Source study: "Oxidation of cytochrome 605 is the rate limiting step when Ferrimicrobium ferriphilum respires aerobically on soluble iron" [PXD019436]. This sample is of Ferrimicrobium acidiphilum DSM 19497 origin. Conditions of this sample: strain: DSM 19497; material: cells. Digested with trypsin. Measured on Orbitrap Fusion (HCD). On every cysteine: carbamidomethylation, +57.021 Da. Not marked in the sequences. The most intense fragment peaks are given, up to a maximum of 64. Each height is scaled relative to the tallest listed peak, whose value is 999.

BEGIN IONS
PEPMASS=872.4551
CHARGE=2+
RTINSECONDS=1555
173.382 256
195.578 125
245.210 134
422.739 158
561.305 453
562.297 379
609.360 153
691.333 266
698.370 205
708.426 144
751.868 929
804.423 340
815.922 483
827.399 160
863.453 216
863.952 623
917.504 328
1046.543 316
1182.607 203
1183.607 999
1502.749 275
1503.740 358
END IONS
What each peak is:
* 562.30 = y5
* 691.33 = y6 +E
* 804.42 = y7 +L
* 917.50 = y8 +I
* 1046.54 = y9 +E
* 1183.61 = y10 +H
* 1502.75 = y13 +GFD
* 751.87 = y13 2+
* 815.92 = y14 2+ +K
* 561.31 = b5
* 698.37 = b6 +H
* 827.40 = b7 +E
* 1182.61 = b10 +ILE
* 863.45 = p-H2O 2+
* 863.95 = p-NH3 2+
* 1503.74 = y13 M+1
Potential peptides:
#1 IKGFDHEILEASTQR (very strong)
Formula: C76H122N22O25; Theoretical neutral mass: 1742.8951 Da; Error: +0.3 ppm; Intensity explained: 87%; Backbone bonds with an ion: 8 of 14; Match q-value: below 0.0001; Source protein: Small ribosomal subunit protein uS10 (rpsJ, A0A0D8FX42); Taxon: Ferrimicrobium acidiphilum; Neutral mass: 1742.896 Da; Order taken from the database: G3-D5, A11-R15